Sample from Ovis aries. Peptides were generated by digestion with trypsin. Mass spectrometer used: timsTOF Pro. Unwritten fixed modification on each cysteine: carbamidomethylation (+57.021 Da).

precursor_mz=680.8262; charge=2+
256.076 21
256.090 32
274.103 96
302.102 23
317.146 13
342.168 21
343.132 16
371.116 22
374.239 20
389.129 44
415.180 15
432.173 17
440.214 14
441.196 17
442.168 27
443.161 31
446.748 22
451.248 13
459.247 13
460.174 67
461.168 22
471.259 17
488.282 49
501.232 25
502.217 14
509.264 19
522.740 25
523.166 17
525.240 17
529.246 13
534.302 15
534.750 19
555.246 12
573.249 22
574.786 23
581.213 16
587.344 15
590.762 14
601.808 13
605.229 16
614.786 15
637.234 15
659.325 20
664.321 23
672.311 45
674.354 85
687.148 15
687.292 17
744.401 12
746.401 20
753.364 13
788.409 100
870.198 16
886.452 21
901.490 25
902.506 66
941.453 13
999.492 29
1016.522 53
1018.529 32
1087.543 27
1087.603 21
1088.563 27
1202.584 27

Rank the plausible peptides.
ASDADLNWNNLK (high)

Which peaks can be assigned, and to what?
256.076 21 unknown
256.090 32 b3-H2O
274.103 96 b3
302.102 23 unknown
317.146 13 unknown
342.168 21 unknown
343.132 16 unknown
371.116 22 unknown
374.239 20 y3
389.129 44 int SDAD
415.180 15 int DADL
432.173 17 a5
440.214 14 unknown
441.196 17 unknown
442.168 27 unknown
443.161 31 unknown
446.748 22 unknown
451.248 13 y7^2+
459.247 13 unknown
460.174 67 b5
461.168 22 unknown
471.259 17 y4-NH3
488.282 49 y4
501.232 25 unknown
502.217 14 unknown
509.264 19 unknown
522.740 25 unknown
523.166 17 unknown
525.240 17 unknown
529.246 13 unknown
534.302 15 unknown
534.750 19 unknown
555.246 12 b6-H2O
573.249 22 b6
574.786 23 unknown
581.213 16 unknown
587.344 15 unknown
590.762 14 unknown
601.808 13 unknown
605.229 16 unknown
614.786 15 unknown
637.234 15 unknown
659.325 20 unknown
664.321 23 unknown
672.311 45 precursor-NH3^2+
674.354 85 y5
687.148 15 unknown
687.292 17 b7
744.401 12 unknown
746.401 20 unknown
753.364 13 unknown
788.409 100 y6
870.198 16 unknown
886.452 21 unknown
901.490 25 y7
902.506 66 unknown
941.453 13 unknown
999.492 29 y8-NH3
1016.522 53 y8
1018.529 32 unknown
1087.543 27 y9
1087.603 21 unknown
1088.563 27 unknown
1202.584 27 y10

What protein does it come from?
Signal recognition particle receptor subunit beta (JEQ12_001804, A0A836AQP3), residues 1135 to 1146; it is shared, with other genes numbering 1.

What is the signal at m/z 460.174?
The m/z 460.174 peak is b5, meaning the first 5 residues (ASDAD), charge 1+.

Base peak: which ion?
It is y6 at m/z 788.409: the last 6 residues (NWNNLK), charge 1+.